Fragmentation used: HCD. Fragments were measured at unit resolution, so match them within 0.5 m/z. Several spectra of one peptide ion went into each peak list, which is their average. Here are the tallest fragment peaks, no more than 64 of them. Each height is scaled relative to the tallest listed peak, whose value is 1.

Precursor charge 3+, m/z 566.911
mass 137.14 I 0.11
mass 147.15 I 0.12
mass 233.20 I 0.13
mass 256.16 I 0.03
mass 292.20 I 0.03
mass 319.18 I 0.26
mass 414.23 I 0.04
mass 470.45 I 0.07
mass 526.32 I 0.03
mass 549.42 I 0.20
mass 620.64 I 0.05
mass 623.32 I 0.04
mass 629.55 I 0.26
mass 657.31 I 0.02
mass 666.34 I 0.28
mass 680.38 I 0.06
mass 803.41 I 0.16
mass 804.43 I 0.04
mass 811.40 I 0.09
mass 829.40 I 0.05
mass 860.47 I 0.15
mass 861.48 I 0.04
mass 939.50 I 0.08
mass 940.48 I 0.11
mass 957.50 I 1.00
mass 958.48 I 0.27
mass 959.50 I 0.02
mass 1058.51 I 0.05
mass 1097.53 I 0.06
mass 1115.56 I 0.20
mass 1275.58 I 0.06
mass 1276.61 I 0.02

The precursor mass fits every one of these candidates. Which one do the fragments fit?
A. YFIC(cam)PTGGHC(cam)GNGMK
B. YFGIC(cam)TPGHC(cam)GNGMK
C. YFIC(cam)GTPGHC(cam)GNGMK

Answer: C
Matching b and y ions: 6 for A, 6 for B and 8 for C.

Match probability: 0.99
Labelled peaks: 147.15 y1; 470.45 y9-H2O 2+; 549.42 y11-H2O 2+; 623.32 b5-H2O; 629.55 y12-H2O 2+; 666.34 y6; 803.41 y7; 804.43 y7 isotope; 811.40 a7; 860.47 y8; 861.48 y8 isotope; 940.48 y9-NH3; 957.50 y9; 958.48 y9 isotope; 1058.51 y10; 1097.53 y11-H2O; 1115.56 y11; 1275.58 y12; 1276.61 y12 isotope